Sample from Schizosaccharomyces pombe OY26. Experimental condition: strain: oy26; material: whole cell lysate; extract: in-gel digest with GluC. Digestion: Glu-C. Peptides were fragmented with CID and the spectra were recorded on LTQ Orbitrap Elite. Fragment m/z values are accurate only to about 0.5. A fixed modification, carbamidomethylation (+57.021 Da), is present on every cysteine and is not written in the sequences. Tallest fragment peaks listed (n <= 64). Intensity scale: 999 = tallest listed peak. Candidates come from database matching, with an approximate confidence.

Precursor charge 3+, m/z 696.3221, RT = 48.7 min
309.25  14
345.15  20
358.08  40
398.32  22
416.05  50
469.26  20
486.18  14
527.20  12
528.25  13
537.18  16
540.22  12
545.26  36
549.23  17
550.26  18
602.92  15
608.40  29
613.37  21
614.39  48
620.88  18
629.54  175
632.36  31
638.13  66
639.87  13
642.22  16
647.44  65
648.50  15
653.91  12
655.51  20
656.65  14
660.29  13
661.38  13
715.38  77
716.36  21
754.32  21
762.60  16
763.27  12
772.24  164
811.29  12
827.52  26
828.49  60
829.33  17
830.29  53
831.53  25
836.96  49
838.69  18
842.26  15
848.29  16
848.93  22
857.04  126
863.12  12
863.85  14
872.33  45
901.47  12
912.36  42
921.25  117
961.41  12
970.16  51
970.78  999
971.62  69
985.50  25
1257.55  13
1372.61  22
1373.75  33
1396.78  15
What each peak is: {"y6": 715.38, "y7 +D": 830.29, "y15^2": 772.24, "b3 +[Acetyl]-SSQ": 345.15, "b4 +A": 416.05, "b5 +E": 545.26, "b10": 985.50, "b13^2 +SNA": 629.54, "b14 +D": 1372.61, "b17^2 +PNE": 857.04, "b18^2 +K": 921.25, "b19^2 +V": 970.78, "y16-H2O^2": 827.52, "y6 isotope": 716.36}
Candidate: [Acetyl]-SSQAEPSKGASNADPNEKVE
Assignment confidence: 0.99
Modified residues: acetylation on the N-terminus
Theoretical neutral mass: 2085.9451 Da
Backbone bonds with an ion: 9 of 19
Species: Schizosaccharomyces pombe
Stretches of unproven order: S1-Q3, P6-A10, S11-A13, P15-E17